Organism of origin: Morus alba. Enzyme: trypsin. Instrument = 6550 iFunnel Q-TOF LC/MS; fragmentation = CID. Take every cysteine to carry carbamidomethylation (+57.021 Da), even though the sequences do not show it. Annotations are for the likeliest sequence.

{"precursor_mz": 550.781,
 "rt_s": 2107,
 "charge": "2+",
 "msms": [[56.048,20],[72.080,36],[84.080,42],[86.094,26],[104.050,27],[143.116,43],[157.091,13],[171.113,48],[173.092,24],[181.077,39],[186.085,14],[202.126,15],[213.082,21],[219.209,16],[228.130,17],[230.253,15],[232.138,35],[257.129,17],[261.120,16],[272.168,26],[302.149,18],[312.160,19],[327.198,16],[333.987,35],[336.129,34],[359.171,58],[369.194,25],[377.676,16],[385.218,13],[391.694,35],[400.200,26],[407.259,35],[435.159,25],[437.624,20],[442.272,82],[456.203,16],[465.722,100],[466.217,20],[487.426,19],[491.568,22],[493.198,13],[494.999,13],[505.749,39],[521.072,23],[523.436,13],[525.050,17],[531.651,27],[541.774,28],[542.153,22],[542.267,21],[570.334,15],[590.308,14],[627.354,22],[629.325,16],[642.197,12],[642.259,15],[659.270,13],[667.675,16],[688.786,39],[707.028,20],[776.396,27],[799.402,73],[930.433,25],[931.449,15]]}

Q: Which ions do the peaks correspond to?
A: [(86.09, "imm. L/I"), (104.05, "imm. M"), (143.12, "a_2"), (171.11, "b_2"), (186.09, "GQ internal"), (232.14, "y_2"), (302.15, "b_3"), (359.17, "b_4"), (391.69, "y_8-NH3^2"), (400.20, "y_8^2"), (442.27, "y_4"), (465.72, "y_9^2"), (541.77, "parent-H2O^2"), (542.27, "parent-NH3^2"), (570.33, "y_5"), (627.35, "y_6"), (642.26, "b_7-NH3"), (659.27, "b_7"), (799.40, "y_8"), (930.43, "y_9")]

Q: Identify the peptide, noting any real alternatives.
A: GLMGDGQPIGR
Assignment confidence: 99%